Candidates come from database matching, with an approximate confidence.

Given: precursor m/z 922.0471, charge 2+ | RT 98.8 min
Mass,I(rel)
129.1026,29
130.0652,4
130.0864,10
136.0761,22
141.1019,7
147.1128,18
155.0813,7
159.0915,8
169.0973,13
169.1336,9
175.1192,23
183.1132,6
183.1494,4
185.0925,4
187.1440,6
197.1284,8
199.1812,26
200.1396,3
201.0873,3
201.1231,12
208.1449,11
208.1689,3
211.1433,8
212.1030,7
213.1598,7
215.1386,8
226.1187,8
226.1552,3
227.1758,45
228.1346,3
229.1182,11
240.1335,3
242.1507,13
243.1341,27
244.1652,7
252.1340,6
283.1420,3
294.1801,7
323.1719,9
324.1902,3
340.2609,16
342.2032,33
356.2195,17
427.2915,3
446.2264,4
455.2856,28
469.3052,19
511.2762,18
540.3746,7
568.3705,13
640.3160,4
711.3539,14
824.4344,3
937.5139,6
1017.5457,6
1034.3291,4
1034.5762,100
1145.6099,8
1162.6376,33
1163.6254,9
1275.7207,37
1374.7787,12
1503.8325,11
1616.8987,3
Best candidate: ILIEVLQPLIAEHQAR
ID confidence: 0.99
Other possibilities: none
Modifications: none
Molecular formula: C84H143N23O23
Monoisotopic mass: 1842.0727 Da
Error: +3.8 ppm
Explained intensity: 71%
Bonds covered: 12 of 15
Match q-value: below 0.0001
Taxon: Felis catus
Neutral mass: 1842.080 Da
Order not fixed by the main ion series: H13-A15
Peak annotations: 175.1192 is y1; 511.2762 is y4; 640.3160 is y5; 711.3539 is y6; 824.4344 is y7; 937.5139 is y8; 1034.5762 is y9; 1162.6376 is y10; 1275.7207 is y11; 1374.7787 is y12; 1503.8325 is y13; 1616.8987 is y14; 227.1758 is b2; 340.2609 is b3; 469.3052 is b4; 568.3705 is b5; 1017.5457 is y9-NH3; 1145.6099 is y10-NH3; 199.1812 is a2; 540.3746 is a5; 183.1494 is internal PL-CO; 201.0873 is internal AE; 201.1231 is internal EV-CO; 211.1433 is internal PL; 213.1598 is internal VL; 215.1386 is internal IE-CO; 226.1187 is internal QP; 229.1182 is internal EV; 242.1507 is internal LQ; 243.1341 is internal IE; 324.1902 is internal IEV-H2O; 342.2032 is internal IEV; 356.2195 is internal LIE; 455.2856 is internal LIEV

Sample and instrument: The material is from Felis catus. Sample details: material: brain tissue; health: healthy. Proteolysis was carried out with trypsin. Instrument: Q Exactive HF (fragmentation by HCD).